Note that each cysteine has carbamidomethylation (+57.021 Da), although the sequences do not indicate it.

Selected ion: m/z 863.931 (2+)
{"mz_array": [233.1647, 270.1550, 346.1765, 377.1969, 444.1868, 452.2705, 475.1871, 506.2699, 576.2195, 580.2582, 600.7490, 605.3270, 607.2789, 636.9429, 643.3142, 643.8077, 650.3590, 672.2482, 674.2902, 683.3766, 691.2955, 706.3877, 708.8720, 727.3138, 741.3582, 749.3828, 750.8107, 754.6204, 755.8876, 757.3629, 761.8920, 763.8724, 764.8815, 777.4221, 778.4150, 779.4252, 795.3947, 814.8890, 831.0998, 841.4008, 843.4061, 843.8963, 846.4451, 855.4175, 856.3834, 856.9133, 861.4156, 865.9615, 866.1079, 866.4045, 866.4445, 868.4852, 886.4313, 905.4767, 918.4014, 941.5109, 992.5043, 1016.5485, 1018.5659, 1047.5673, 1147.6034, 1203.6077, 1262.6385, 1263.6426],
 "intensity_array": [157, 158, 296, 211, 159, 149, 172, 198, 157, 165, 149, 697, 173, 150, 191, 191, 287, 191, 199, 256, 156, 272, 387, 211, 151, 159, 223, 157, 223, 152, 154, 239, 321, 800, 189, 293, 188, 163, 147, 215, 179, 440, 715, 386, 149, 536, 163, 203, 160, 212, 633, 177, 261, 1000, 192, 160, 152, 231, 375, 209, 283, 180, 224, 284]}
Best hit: LSYTDELQATVMEVK
Match probability: 99%
Mods: none | Elemental formula: C75H123N17O27S | Explained intensity: 33% | Residues the ladder does not order: L1-S2, Y3-T4, M12-K15
Interpreted peaks: 905.4767 [y8], 777.4221 [y7], 605.3270 [y5], 855.4175 [parent-NH3^2], 1018.5659 [y9], 346.1765 [b3-H2O], 1263.6426 [y11 13C], 1147.6034 [y10], 706.3877 [y6], 763.8724 [y13^2], 1262.6385 [y11], 506.2699 [y4], 1203.6077 [b11-H2O], 580.2582 [b5], 691.2955 [b6-H2O]

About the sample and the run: Source organism: Adineta vaga. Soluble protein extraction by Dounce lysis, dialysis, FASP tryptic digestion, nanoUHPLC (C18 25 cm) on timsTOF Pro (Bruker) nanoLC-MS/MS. Sample conditions: material: whole animal soluble protein extract. Protease: trypsin. Instrument: timsTOF Pro.